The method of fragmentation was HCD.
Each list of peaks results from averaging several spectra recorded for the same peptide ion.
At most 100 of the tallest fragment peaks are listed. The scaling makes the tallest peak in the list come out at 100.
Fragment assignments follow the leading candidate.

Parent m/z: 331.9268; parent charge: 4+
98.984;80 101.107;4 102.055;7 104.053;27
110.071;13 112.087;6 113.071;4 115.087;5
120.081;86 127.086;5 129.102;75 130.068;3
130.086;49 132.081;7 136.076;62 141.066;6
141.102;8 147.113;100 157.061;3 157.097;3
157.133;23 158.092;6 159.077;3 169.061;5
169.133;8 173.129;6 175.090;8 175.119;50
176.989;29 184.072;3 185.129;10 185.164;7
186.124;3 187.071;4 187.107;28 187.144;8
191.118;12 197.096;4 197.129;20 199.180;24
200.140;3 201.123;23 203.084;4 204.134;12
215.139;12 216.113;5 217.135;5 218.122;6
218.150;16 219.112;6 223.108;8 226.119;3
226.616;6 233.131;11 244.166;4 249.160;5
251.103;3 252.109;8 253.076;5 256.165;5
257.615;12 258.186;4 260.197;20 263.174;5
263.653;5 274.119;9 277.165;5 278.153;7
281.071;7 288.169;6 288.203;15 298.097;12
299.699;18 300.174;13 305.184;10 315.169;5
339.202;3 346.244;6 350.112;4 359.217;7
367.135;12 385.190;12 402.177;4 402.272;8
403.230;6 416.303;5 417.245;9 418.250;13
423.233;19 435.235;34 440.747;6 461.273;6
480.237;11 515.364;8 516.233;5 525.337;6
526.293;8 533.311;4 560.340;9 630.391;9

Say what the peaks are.
101.107 (imm K), 110.071 (imm H), 129.102 (y1-H2O), 130.086 (y1-NH3), 147.113 (y1), 184.072 (b3(2+)), 200.140 (y2-H2O), 201.123 (y2-NH3), 218.150 (y2), 252.109 (b2), 315.169 (int. DKA), 346.244 (y3), 350.112 (b3-NH3), 367.135 (b3), 461.273 (y4), 560.340 (y5)

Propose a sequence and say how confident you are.
NHDIADVVDKAK
Certainty: 99%

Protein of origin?
Tryptophan biosynthesis protein TrpCF (trpC, P00909), residues 314 to 325.

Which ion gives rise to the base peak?
At m/z 147.113 the ion is y1, which denotes the last residue (K), charge 1+.

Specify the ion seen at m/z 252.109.
The ion observed at m/z 252.109 is b2. It represents the first 2 residues (NH), charge 1+.